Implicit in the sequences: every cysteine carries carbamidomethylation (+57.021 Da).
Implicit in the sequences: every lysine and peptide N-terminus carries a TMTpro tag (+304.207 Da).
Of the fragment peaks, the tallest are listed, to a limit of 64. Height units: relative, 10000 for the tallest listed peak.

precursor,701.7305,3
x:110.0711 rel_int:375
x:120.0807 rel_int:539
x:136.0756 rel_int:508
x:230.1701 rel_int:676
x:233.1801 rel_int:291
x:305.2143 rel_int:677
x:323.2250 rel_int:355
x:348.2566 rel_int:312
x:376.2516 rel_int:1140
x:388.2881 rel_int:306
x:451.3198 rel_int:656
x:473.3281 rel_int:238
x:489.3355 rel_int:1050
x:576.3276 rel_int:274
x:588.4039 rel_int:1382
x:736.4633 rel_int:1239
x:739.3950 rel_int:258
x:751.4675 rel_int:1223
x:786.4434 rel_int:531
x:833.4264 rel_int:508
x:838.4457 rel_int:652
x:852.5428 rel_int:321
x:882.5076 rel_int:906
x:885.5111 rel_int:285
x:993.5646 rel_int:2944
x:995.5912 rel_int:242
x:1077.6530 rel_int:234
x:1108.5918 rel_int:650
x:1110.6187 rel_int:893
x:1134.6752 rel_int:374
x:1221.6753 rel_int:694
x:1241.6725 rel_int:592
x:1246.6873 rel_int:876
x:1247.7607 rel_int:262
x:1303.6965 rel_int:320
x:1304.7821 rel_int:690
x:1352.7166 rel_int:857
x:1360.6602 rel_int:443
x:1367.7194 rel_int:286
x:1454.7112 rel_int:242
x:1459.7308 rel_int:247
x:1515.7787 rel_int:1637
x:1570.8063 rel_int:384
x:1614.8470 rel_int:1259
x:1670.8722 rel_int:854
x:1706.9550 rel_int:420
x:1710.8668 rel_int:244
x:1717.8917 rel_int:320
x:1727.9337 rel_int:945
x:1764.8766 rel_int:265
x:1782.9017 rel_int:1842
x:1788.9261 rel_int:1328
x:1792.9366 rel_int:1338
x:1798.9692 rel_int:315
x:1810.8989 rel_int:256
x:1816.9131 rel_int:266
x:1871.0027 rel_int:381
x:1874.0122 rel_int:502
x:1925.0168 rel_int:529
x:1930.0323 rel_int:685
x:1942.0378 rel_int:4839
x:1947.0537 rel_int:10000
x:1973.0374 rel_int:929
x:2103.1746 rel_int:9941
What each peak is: 451.3198 is y_1, 736.4633 is y_3, 993.5646 is y_6, 1108.5918 is y_7, 1221.6753 is y_8, 1352.7166 is y_9, 1515.7787 is y_10, 1614.8470 is y_11, 1727.9337 is y_12, 376.2516 is b_1, 489.3355 is b_2, 588.4039 is b_3, 751.4675 is b_4, 882.5076 is b_5, 995.5912 is b_6, 1110.6187 is b_7, 1367.7194 is b_10, 348.2566 is a_1, 2103.1746 is parent, 136.0756 is Imm-Y, 305.2143 is whole tag
Proposed peptides:
1. AIVYMIDAADREK 0.99
Molecular formula: C81[13C]14H157N19[15N]4O27S
Calculated monoisotopic mass: 2102.1691 Da
Share of listed intensity explained: 45%
Cleavages seen: 9 of 12
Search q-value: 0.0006
Protein: ADP-ribosylation factor-like protein 8B (Arl8b, Q66HA6)
Residues: 91-103
Peptide ends: one end was not made by the enzyme
Residues the ladder does not order: A8-D10, R11-E12

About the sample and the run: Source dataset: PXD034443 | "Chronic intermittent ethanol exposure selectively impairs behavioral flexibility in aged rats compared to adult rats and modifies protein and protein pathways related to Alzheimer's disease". The sample analysed here came from Rattus norvegicus. Protein digestion was performed with trypsin. Spectra from Q Exactive HF.